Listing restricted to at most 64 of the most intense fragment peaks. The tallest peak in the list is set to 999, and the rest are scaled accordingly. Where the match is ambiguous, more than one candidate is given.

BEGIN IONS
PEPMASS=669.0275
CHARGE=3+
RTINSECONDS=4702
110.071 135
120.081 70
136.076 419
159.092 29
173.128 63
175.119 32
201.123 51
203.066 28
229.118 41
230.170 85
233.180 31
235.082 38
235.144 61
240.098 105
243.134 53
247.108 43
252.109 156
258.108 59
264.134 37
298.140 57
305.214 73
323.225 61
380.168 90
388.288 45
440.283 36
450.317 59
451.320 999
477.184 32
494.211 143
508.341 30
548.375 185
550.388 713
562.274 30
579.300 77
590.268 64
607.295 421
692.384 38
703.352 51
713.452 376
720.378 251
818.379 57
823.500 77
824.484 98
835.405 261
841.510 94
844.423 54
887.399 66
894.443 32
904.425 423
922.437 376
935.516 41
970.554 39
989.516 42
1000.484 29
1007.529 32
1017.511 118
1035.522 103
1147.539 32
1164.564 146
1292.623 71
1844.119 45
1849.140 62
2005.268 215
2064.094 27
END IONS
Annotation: {"451.320": "y1", "550.388": "y2", "713.452": "y3", "841.510": "y4", "970.554": "y5", "252.109": "b2", "380.168": "b3", "494.211": "b4", "607.295": "b5", "720.378": "b6", "835.405": "b7", "922.437": "b8", "1035.522": "b9", "1164.564": "b10", "1292.623": "b11", "823.500": "y4-H2O", "824.484": "y4-NH3", "235.082": "b2-NH3", "477.184": "b4-NH3", "590.268": "b5-NH3", "703.352": "b6-NH3", "818.379": "b7-NH3", "904.425": "b8-H2O", "1017.511": "b9-H2O", "1147.539": "b10-NH3", "579.300": "a5", "692.384": "a6", "894.443": "a8", "1007.529": "a9", "173.128": "int(SL-CO)", "201.123": "int(SL)", "203.066": "int(DS)", "229.118": "int(LD)", "240.098": "int(EQ-H2O)", "243.134": "int(LE)", "258.108": "int(EQ)", "110.071": "Imm-H", "136.076": "Imm-Y", "305.214": "tag ion"}
Possible peptides:
- NHQNLLDSLEQYVK[+304.2071] (confident)
Chemical formula: C82[13C]7H142N22[15N]2O28; Calculated monoisotopic mass: 2004.0601 Da; Explained intensity: 81%; Bond coverage: 12 of 13; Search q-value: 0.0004; Source protein: ubiquitinyl hydrolase 1 (Usp9x, A0A0G2K2C7); Position in protein: 1751-1764; Species: Rattus norvegicus

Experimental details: Organism(s): Rattus norvegicus. Sample details: material: hippocampus; time: young adult (8 weeks old at start); tmt mix: ethanol gavage and water gavage rats; fraction: 21. The peptides result from digestion with trypsin. The experiment used Q Exactive HF as its mass spectrometer.